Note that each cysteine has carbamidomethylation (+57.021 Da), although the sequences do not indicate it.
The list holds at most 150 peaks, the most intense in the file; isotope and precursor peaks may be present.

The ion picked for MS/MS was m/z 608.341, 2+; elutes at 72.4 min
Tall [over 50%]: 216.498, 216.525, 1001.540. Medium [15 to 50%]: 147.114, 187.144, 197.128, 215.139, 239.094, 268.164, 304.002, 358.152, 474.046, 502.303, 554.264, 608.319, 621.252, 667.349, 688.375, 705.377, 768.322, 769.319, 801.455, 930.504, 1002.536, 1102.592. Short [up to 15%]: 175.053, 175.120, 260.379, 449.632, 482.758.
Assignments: 147.114 (y_1); 502.303 (y_5); 688.375 (y_6); 801.455 (y_7); 930.504 (y_8); 1001.540 (y_9); 1102.592 (y_10); 215.139 (b_2); 197.128 (b_2-H2O); 268.164 (b_3-H2O); 187.144 (a_2); 1002.536 (y_9 iso1)
Call: LTAELWNAGIK
Estimated probability: 99%
Calculated mass: 1214.6659 Da
Explained intensity: 42%
Backbone bonds with an ion: 7 of 10
Precursor neutral mass: 1214.667 Da

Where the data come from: Taxonomy: Danio rerio. Proteolytic enzyme: trypsin. The peptide ions were fragmented by HCD; the mass spectrometer was Q Exactive HF.